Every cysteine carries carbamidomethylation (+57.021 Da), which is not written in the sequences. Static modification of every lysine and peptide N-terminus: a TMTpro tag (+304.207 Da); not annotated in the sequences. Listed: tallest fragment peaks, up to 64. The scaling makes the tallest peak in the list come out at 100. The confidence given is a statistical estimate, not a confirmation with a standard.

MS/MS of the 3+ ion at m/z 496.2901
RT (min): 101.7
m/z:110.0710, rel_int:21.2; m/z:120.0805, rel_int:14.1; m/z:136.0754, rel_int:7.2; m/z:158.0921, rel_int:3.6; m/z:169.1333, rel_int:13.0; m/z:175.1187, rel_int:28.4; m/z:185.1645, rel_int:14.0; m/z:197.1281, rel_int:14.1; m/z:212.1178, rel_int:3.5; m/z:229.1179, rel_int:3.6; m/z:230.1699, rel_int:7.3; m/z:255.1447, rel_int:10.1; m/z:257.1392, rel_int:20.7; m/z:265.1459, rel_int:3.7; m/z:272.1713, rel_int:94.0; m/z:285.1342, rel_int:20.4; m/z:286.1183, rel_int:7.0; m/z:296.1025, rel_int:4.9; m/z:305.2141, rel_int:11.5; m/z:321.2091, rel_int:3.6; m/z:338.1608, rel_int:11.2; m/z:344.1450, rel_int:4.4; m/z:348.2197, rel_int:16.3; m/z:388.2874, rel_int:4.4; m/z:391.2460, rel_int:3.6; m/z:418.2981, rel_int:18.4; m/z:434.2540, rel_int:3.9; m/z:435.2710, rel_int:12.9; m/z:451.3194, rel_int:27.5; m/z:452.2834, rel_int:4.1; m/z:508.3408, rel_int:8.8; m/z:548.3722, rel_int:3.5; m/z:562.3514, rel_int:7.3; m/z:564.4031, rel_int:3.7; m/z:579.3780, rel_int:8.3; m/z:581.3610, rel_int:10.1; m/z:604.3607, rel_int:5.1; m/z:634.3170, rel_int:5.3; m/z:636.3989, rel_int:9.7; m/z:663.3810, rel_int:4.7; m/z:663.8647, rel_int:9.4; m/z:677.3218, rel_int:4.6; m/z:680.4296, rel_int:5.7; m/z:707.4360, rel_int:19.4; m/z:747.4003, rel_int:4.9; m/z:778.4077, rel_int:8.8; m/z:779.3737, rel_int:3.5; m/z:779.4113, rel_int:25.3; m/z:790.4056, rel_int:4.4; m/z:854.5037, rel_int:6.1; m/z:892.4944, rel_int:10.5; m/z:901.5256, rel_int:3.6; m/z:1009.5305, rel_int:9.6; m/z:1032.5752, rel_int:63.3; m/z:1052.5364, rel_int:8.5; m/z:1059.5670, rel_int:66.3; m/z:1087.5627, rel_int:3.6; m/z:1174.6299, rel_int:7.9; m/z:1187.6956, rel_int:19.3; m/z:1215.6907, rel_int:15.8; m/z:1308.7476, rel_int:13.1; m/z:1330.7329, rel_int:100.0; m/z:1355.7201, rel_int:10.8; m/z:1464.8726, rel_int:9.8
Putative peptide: IYVISLAEPR + a sodium ion in place of a proton (+21.982 Da) (site open)
Est. probability: 0.90
From protein: Aspartate--tRNA ligase, cytoplasmic (Dars1, Q922B2)
Organism: Mus musculus
Precursor neutral mass: 1485.848 Da
Peak labels: 272.1713: y2; 175.1187: y1; 1187.6956: a8; 418.2981: b1; 1215.6907: b8; 305.2141: intact tag; 255.1447: y2-NH3; 581.3610: b2; 1052.5364: y9-NH3; 136.0754: imm. Y; 680.4296: b3; 677.3218: y6-NH3; 790.4056: y7-NH3; 158.0921: y1-NH3

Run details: Taxonomy: Mus musculus. Conditions of this sample: material: chondrocytes; extract: total protein (unenriched); fraction: 04. The protease here was trypsin. Which instrument? Orbitrap Fusion Lumos.